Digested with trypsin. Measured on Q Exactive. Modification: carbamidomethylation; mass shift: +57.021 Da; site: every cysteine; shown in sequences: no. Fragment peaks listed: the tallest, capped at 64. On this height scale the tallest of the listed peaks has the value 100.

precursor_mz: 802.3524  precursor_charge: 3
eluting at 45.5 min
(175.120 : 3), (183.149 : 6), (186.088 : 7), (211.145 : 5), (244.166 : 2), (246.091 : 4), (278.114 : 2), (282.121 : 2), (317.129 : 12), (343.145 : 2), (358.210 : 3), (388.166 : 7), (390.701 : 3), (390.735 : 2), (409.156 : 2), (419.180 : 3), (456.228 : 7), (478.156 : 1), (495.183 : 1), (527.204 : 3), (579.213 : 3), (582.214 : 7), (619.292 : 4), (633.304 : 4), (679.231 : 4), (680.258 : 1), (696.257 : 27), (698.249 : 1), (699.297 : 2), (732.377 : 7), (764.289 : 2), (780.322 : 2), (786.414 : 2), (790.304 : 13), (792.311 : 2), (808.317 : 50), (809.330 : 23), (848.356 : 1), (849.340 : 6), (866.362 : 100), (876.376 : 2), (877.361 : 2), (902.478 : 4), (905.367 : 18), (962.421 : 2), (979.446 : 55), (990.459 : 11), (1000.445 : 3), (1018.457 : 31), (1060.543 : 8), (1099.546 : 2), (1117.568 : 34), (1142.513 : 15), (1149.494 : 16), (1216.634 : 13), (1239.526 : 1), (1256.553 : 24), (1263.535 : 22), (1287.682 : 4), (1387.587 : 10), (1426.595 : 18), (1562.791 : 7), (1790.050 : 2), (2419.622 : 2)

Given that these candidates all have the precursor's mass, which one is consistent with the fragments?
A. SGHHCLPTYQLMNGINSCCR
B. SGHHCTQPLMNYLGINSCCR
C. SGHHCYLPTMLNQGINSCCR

B; SGHHCTQPLMNYLGINSCCR. The counts of b and y ions that match are 9 for A, 20 for B and 9 for C.

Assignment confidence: 99%
Peak identities: 866.36 is y7+ | 979.45 is y8+ | 808.32 is b7+ | 1018.46 is b9+ | 696.26 is y5+ | 1256.55 is y10+ | 809.33 is y6+ | 1263.54 is b11+ | 1426.60 is b12+ | 905.37 is b8+ | 1149.49 is b10+ | 1142.51 is y9+ | 790.30 is b7-H2O+ | 990.46 is a9+ | 1387.59 is y11+ | 456.23 is int(PLMN) | 582.21 is y4+ | 849.34 is y7-NH3+ | 183.15 is int(PL-CO) | 211.15 is int(PL) | 246.09 is int(MN) | 679.23 is y5-NH3+ | 619.29 is int(PLMNY) | 1000.45 is b9-H2O+ | 419.18 is b4+ | 579.21 is b5+ | 175.12 is y1+ | 527.20 is int(HCTQ) | 409.16 is int(MNY) | 780.32 is a7+ | 962.42 is y8-NH3+ | 278.11 is int(NY) | 282.12 is b3+ | 792.31 is y6-NH3+ | 680.26 is b6+ | 1239.53 is y10-NH3+ | 495.18 is y3+ | 848.36 is y7-H2O+ | 478.16 is y3-NH3+
Another precursor seems to contribute: ANMAVGGTGIVSGMNPK (2+), giving 186.09 is b2+ | 244.17 is y2+ | 317.13 is b3+ | 358.21 is y3+ | 388.17 is b4+ | 633.30 is y6+ | 732.38 is y7+ | 902.48 is y9+ | 1060.54 is y11+ | 1117.57 is y12+ | 1216.63 is y13+ | 1287.68 is y14+